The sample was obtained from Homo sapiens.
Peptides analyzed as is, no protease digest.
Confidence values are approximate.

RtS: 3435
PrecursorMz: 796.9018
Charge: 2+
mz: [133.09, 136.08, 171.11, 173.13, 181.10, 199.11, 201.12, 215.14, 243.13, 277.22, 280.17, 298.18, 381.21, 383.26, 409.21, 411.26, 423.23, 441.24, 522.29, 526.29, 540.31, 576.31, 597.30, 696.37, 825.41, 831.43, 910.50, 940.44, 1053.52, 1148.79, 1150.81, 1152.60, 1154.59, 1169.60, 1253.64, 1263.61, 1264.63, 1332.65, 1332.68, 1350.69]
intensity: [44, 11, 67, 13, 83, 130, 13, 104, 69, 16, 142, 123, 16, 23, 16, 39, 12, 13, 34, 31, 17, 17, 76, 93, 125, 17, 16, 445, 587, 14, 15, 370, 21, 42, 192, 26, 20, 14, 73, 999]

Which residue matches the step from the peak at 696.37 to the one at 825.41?
The gap is 129.04, which matches glutamate (E), residue mass 129.04.

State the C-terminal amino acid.
It is tyrosine (Y).

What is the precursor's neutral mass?
Multiplying (m/z − 1.00728) by 2 gives a neutral mass of 1591.789 Da.

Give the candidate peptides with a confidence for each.
LEPTVIDEVRTGTY, probability 99%

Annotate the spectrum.
y(12) = 1350.69, y(9) = 1053.52, y(8) = 940.44, y(10) = 1152.60, y(11) = 1253.64, PTV-H2O internal = 280.17, PT internal = 199.11, y(7) = 825.41, PTV internal = 298.18, a(2) = 215.14, y(6) = 696.37, PT-H2O internal = 181.10, y(5) = 597.30, y(12)-H2O = 1332.68, b(2) = 243.13, PT-CO internal = 171.11, PTVI internal = 411.26, b(5)-H2O = 522.29, PTVID internal = 526.29, b(5) = 540.31, TV internal = 201.12, TV-CO internal = 173.13, b(4) = 441.24, b(4)-H2O = 423.23, Imm-Y = 136.08